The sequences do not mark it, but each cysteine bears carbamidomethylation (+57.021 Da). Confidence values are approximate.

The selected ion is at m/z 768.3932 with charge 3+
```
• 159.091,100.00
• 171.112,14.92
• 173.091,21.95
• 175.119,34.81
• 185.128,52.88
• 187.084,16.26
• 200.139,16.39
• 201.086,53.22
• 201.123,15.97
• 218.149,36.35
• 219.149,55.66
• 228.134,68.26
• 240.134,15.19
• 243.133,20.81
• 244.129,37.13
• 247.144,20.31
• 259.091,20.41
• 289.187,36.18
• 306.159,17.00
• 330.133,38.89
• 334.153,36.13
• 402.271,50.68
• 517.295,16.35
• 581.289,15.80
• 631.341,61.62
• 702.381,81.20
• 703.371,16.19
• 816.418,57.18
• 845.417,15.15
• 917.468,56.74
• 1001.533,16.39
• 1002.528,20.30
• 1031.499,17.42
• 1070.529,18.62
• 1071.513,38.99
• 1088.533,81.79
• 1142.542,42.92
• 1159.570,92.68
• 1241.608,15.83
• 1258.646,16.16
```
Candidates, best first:
1. GVAEELLWFVAGNTNANDLAAK: almost certain
PTMs: none
Chemical formula: C103H159N27O33
Theoretical neutral mass: 2302.1594 Da
Measured neutral mass: 2302.158 Da
Residues the ladder does not order: G1-A3, E4-F9, A21-K22
Fragment matches: {"218.149": "y2", "289.187": "y3", "402.271": "y4", "517.295": "y5", "631.341": "y6", "702.381": "y7", "816.418": "y8", "917.468": "y9", "1031.499": "y10", "1088.533": "y11", "1159.570": "y12", "1258.646": "y13", "228.134": "b3", "201.123": "y2-NH3", "1070.529": "y11-H2O", "1071.513": "y11-NH3", "1142.542": "y12-NH3", "1241.608": "y13-NH3", "581.289": "b6-H2O", "200.139": "a3", "171.112": "int(VA)", "173.091": "int(AE-CO)", "185.128": "int(LA)", "201.086": "int(AE)", "219.149": "int(FV-CO)", "243.133": "int(EL)", "247.144": "int(FV)", "259.091": "int(EE)", "306.159": "int(WF-CO)", "334.153": "int(WF)", "159.091": "imm(W)"}

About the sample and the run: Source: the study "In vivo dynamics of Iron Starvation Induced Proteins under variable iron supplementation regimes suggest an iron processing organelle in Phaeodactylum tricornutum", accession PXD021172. In terms of species, the sample is from Phaeodactylum tricornutum. Conditions of this sample: material: cells. Digestion protease: trypsin. Acquisition was done on Q Exactive Plus.